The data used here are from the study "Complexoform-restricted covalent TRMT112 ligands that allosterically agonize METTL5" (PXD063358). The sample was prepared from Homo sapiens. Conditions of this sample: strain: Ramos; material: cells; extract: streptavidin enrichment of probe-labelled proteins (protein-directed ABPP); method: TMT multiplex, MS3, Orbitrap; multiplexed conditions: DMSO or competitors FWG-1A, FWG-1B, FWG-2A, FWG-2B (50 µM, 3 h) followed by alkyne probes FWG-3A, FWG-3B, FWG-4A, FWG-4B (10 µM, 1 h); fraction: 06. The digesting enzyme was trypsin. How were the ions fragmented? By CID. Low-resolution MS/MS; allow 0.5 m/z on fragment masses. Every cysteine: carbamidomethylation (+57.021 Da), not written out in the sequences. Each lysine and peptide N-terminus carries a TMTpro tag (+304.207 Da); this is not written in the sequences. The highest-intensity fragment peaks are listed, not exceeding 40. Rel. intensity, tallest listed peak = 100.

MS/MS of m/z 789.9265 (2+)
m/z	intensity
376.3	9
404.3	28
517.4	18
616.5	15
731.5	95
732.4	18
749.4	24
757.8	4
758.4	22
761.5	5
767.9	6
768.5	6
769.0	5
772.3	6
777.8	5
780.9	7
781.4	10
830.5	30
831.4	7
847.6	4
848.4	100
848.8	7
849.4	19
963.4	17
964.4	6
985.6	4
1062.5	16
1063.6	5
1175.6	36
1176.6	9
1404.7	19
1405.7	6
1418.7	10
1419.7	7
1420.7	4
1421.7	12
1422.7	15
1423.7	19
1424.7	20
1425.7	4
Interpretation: VLVDVPCTTDR [near certain, 99%]
Modified residues: only the fixed ones
Molecular formula: C61[13C]7H116N16[15N]2O22S
Theoretical neutral mass: 1577.8408 Da
Intensity explained: 69%
Backbone bonds with an ion: 6 of 10
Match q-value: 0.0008
Protein match: 5-cytosine rRNA methyltransferase NSUN4 (NSUN4, Q96CB9)
Species: Homo sapiens
Observed mass: 1577.838 Da
Peaks accounted for:
749.4  y6
848.4  y7 +V
963.4  y8 +D
1062.5  y9 +V
1175.6  y10 +L
404.3  b1 +V
517.4  b2 +L
616.5  b3 +V
731.5  b4 +D
830.5  b5 +V
1404.7  b10
376.3  a1
780.9  precursor-H2O(2+)
732.4  b4 13C
964.4  y8 13C
1063.6  y9 13C
1176.6  y10 13C
1405.7  b10 13C